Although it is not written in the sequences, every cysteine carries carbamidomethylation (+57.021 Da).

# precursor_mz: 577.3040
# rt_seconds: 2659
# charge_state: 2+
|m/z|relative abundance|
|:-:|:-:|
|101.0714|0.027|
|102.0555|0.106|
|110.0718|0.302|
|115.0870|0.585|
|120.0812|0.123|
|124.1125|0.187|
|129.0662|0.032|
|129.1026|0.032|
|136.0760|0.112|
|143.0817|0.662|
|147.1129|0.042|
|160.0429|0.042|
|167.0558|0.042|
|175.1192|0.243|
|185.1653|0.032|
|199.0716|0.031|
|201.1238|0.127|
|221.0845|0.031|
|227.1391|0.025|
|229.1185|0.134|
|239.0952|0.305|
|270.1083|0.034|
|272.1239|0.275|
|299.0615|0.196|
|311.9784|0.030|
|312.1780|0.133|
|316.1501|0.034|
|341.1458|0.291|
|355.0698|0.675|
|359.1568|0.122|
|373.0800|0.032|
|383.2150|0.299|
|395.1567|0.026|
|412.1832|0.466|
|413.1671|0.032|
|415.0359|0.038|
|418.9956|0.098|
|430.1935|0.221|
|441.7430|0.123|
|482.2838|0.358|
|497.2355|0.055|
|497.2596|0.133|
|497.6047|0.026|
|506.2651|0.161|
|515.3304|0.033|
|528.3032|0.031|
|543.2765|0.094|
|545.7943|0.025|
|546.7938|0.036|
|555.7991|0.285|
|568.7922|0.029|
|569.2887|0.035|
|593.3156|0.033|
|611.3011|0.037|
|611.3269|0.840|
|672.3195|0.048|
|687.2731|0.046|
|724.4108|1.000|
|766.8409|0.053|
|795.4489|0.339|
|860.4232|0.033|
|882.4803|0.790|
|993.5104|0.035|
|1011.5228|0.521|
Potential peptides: {"(+43.01)-VESALEVAHR": "99%"}
PTMs: carbamylation on the N-terminus
Elemental formula: C48H80N16O17
Monoisotopic mass: 1152.5887 Da
Mass error: +4.1 ppm
Intensity explained: 74%
Backbone bonds with an ion: 9 of 9
Precursor neutral mass: 1152.593 Da
Stretches of unproven order: none
Fragment ions: 102.0555 = imm. E, 110.0718 = imm. H, 115.0870 = a1, 143.0817 = b1, 175.1192 = y1, 201.1238 = int(EV-CO), 229.1185 = int(EV), 272.1239 = b2, 312.1780 = y2, 341.1458 = b3-H2O, 359.1568 = b3, 383.2150 = y3, 412.1832 = b4-H2O, 430.1935 = b4, 441.7430 = y8 2+, 482.2838 = y4, 497.2596 = y9-H2O 2+, 506.2651 = y9 2+, 543.2765 = b5, 568.7922 = prec-NH3 2+, 569.2887 = prec-NH3 2+ M+1, 593.3156 = y5-H2O, 611.3269 = y5, 672.3195 = b6, 724.4108 = y6, 795.4489 = y7, 882.4803 = y8, 993.5104 = y9-H2O, 1011.5228 = y9

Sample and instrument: Species of origin: Homo sapiens. Sample conditions: strain: U2OS; material: cells; method: Q Exactive HF; fraction: F2. Peptides were produced with trypsin as the protease. Peptides were fragmented with HCD.